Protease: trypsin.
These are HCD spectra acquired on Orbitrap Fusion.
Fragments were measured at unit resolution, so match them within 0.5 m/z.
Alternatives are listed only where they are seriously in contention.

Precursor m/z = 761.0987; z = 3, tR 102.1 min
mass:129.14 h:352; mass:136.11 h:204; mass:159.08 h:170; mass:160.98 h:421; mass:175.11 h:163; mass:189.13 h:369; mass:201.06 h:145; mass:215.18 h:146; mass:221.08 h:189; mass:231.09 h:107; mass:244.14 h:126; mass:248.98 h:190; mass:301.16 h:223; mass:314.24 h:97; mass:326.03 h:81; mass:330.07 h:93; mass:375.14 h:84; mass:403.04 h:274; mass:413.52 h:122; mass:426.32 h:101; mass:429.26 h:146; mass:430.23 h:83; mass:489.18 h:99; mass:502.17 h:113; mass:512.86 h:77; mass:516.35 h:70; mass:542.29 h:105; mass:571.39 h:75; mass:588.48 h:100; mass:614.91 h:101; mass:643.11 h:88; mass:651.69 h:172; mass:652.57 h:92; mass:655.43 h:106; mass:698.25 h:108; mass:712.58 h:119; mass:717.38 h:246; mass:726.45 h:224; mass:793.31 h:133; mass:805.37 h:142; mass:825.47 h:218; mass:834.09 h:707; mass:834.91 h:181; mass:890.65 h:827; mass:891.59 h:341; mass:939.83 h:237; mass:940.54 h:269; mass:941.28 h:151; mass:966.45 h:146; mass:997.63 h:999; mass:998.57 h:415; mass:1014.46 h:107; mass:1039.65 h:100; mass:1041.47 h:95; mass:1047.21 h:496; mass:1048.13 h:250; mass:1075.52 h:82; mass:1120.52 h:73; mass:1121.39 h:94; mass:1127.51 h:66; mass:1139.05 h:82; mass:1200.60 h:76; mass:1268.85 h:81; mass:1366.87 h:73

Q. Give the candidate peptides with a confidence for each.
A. GMVDVIGWRLDDVVALIKGPK, 99%

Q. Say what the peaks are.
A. y1-H2O = 129.14, imm W = 159.08, a2 = 160.98, b2 = 189.13, y4 2+ = 215.18, y2 = 244.14, y3 = 301.16, a4 = 375.14, b4 = 403.04, y8 2+ = 413.52, y4 = 429.26, b5 = 502.17, y5 = 542.29, y6 = 655.43, y13 2+ or b20 3+ = 712.58, y7 = 726.45, y8 = 825.47, y15 2+ = 834.09, y16 2+ = 890.65, y17 2+ = 940.54, y18 2+ = 997.63, b9 = 1014.46, y10 = 1039.65, y19 2+ = 1047.21, b10 = 1127.51

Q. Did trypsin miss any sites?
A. Yes, 2; the enzyme did not cut after R9 and K18.